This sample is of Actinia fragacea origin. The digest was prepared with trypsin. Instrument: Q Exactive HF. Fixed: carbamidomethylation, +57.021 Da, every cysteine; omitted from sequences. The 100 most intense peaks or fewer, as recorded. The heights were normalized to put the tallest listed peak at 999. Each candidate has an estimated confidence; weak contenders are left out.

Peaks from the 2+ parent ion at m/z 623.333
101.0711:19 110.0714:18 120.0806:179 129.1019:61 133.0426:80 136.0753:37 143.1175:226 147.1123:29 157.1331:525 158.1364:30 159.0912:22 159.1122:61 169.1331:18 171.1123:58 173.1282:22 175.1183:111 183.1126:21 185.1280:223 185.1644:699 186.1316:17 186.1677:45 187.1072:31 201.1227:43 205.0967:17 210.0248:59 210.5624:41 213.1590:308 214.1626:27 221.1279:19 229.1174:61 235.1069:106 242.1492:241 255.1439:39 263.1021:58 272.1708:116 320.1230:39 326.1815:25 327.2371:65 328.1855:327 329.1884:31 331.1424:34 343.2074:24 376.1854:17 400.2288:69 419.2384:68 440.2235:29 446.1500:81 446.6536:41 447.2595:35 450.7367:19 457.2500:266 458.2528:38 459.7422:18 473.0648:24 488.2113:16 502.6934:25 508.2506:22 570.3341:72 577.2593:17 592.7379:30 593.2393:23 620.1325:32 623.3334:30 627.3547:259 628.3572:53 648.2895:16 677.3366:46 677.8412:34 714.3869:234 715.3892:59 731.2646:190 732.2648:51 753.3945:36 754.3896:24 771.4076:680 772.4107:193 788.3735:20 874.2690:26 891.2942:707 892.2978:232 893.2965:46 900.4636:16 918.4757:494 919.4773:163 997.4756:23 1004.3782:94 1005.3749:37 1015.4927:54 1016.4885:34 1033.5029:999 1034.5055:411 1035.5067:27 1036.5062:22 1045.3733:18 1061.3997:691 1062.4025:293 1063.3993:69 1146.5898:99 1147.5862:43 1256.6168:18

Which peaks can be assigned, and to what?
1033.50: y11 | 185.16: a2 | 771.41: y9 | 918.48: y10 | 1034.51: y11 iso1 | 328.19: b3 | 213.16: b2 | 457.25: y5 | 627.35: y7 | 714.39: y8 | 143.12: internal GL-CO | 772.41: y9 iso1 | 120.08: imm. F | 919.48: y10 iso1 | 175.12: y1 | 235.11: internal DF-CO | 1146.59: y12 | 570.33: y6 | 400.23: y4 | 229.12: internal LD | 715.39: y8 iso1 | 171.11: internal GL | 263.10: internal DF | 1015.49: y11-H2O | 628.36: y7 iso1 | 186.17: a2 iso1 | 201.12: internal LD-CO | 1147.59: y12 iso1 | 320.12: internal DFG | 458.25: y5 iso1 | 753.39: y9-H2O | 1016.49: y11-H2O iso1 | 329.19: b3 iso1 | 623.33: parent²⁺ | 440.22: y5-NH3 | 1035.51: y11 iso2 | 214.16: b2 iso1 | 326.18: y3-NH3 | 343.21: y3 | 508.25: y11-H2O²⁺ | 1036.51: y11 iso3 | 450.74: y10-H2O²⁺ | 459.74: y10²⁺ | 376.19: internal LDF | 205.10: internal FG | 900.46: y10-H2O

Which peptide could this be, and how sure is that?
VLDFGSGLGGPAR, 0.95

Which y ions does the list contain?
y1, y3, y4, y5, y6, y7, y8, y9, y10, y11 and y12.

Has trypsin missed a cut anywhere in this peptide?
No, none.